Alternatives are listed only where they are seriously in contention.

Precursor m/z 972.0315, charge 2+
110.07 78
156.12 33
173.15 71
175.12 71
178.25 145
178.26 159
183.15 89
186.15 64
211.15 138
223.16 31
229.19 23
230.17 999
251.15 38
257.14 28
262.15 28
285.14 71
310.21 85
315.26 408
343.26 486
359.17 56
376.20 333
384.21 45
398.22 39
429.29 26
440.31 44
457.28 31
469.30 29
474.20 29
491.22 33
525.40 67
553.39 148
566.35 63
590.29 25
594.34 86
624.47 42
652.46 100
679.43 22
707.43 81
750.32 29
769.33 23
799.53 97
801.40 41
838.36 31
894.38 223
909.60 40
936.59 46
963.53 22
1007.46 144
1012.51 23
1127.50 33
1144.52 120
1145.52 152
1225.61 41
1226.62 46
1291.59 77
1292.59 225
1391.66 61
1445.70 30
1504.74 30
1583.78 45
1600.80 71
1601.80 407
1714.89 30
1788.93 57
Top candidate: [TMT6plex]-LPLVFHLGSC[Carbamidomethyl]VDNSR - 99%
Modified residues: a TMT 6/10/11-plex tag on the N-terminus and carbamidomethylation on C10 | Monoisotopic mass: 1942.0298 Da | Error: +9.6 ppm | Organism: Desulfitobacterium hafniense
Matched peaks:
110.07 78 imm(H)
156.12 33 n/a
173.15 71 n/a
175.12 71 y1
178.25 145 n/a
178.26 159 n/a
183.15 89 int(PL-CO)
186.15 64 n/a
211.15 138 int(PL)
223.16 31 int(HL-CO)
229.19 23 n/a
230.17 999 tag ion
251.15 38 int(HL)
257.14 28 int(FH-CO)
262.15 28 y2
285.14 71 int(FH)
310.21 85 int(PLV)
315.26 408 a1
343.26 486 b1
359.17 56 y3-NH3
376.20 333 y3
384.21 45 int(VFH)
398.22 39 int(FHL)
429.29 26 n/a
440.31 44 b2
457.28 31 int(PLVF)
469.30 29 n/a
474.20 29 y4-NH3
491.22 33 y4
525.40 67 a3
553.39 148 b3
566.35 63 n/a
590.29 25 y5
594.34 86 int(PLVFH)
624.47 42 a4
652.46 100 b4
679.43 22 n/a
707.43 81 int(PLVFHL)
750.32 29 y6
769.33 23 n/a
799.53 97 b5
801.40 41 n/a
838.36 31 n/a
894.38 223 y8
909.60 40 n/a
936.59 46 b6
963.53 22 n/a
1007.46 144 y9
1012.51 23 n/a
1127.50 33 y10-NH3
1144.52 120 y10
1145.52 152 y10 13C
1225.61 41 n/a
1226.62 46 n/a
1291.59 77 y11
1292.59 225 n/a
1391.66 61 n/a
1445.70 30 n/a
1504.74 30 n/a
1583.78 45 y14-NH3
1600.80 71 y14
1601.80 407 n/a
1714.89 30 n/a
1788.93 57 n/a

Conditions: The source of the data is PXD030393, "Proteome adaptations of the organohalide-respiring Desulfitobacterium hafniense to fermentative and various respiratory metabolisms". Source organism: Desulfitobacterium hafniense DCB-2. Recorded for this sample: strain: DCB-2; material: cells; extract: OFF-Gel peptide fraction; fraction: 09. Proteins were digested with trypsin. Fragmentation was carried out by HCD, with Orbitrap Fusion Lumos as the instrument.